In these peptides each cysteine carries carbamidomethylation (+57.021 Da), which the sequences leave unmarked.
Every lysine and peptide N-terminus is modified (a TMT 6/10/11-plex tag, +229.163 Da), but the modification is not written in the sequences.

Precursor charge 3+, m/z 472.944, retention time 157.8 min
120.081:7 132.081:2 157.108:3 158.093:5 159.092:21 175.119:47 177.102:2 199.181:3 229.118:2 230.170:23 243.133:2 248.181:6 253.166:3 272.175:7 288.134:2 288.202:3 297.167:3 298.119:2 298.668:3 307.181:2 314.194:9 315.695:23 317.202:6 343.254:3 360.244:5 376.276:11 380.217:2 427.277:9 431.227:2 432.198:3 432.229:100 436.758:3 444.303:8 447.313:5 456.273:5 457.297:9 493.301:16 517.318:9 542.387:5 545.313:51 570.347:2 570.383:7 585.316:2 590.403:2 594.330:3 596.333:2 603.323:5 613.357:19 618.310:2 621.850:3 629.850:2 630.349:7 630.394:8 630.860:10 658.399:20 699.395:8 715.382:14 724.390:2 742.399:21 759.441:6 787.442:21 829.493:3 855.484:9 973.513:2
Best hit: SDLLEWIRR (confidence 0.99)
Monoisotopic mass: 1415.8088 Da | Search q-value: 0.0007 | Cleavage: one end was not made by the enzyme | Order not fixed by the main ion series: I7-R8
What each peak is:
  157.108 y1-H2O
  158.093 y1-NH3
  159.092 imm(W)
  175.119 y1
  229.118 internal-DL
  230.170 cleaved tag
  243.133 internal-LE
  307.181 y4-NH3(2+)
  314.194 y2-NH3
  315.695 y4(2+)
  317.202 b1
  380.217 y5(2+)
  427.277 y3-NH3
  432.229 b2
  436.758 y6(2+)
  444.303 y3
  456.273 internal-WIR
  493.301 y7(2+)
  517.318 a3
  545.313 b3
  585.316 internal-EWIR
  613.357 y4-NH3
  621.850 b8(2+)
  658.399 b4
  742.399 y5-NH3
  759.441 a5
  787.442 b5
  855.484 y6-NH3
  973.513 b6

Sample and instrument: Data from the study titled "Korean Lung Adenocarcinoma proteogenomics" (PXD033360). The origin of the sample is Homo sapiens. Sample conditions: material: lung tissue; clinical group: never-smoker lung adenocarcinoma without EGFR or ALK alteration; extract: tryptic peptides, high-pH reversed-phase fraction, global proteome; fraction: 19. Protease used: trypsin. Measured on Q Exactive (HCD).